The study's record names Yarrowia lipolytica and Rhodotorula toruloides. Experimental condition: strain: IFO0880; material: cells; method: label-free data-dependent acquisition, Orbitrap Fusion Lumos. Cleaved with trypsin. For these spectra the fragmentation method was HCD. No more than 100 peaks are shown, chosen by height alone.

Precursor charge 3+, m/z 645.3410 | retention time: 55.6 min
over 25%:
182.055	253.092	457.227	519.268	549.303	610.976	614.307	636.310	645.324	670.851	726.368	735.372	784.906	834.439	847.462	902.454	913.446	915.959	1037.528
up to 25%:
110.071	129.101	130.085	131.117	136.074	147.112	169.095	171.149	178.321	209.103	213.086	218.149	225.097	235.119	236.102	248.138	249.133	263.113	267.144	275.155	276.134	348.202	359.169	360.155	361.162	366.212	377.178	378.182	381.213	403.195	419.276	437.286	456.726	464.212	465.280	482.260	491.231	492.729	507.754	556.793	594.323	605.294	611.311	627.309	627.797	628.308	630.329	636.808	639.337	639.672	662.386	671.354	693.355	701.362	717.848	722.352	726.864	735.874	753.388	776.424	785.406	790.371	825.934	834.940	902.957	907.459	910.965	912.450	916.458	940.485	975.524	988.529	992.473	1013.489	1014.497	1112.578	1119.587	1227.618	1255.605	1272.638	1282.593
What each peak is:
147.112: y1 +K
218.149: y2 +A
381.213: y3 +Y
549.303: y5 +PA
275.155: y5++
662.386: y6 +L
776.424: y7 +N
847.462: y8 +A
975.524: y9 +Q
1112.578: y10 +H
556.793: y10++
1227.618: y11 +D
614.307: y11++
670.851: y12++ +I
735.372: y13++ +E
784.906: y14++ +V
834.439: y15++ +V
910.965: y16++ +H(+15.99)
267.144: b2 +LH(+15.99)
366.212: b3 +V
465.280: b4 +V
594.323: b5 +E
1272.638: b11
693.355: b12++ +L
129.101: y1-H2O
130.085: y1-NH3
726.368: y13-H2O++
825.934: y15-NH3++
902.454: y16-NH3++
249.133: b2-H2O
348.202: b3-H2O
1255.605: b11-NH3
437.286: a4
639.337: prec-H2O+++
169.095: internal-PA
225.097: internal-DH-CO
253.092: internal-DH
403.195: internal-PAYA
457.227: internal-VEID
110.071: imm H
136.074: imm Y
639.672: prec-H2O+++ isotope
671.354: y12++ isotope
726.864: y13-H2O++ isotope
735.874: y13++ isotope
785.406: y14++ isotope
834.940: y15++ isotope
902.957: y16-NH3++ isotope
Proposed sequence: LH(+15.99)VVEIDHQANLPAYAK
ID confidence: probable
Error: -2.4 ppm | Intensity explained: 53% | Order not shown by the fragments: P13-A14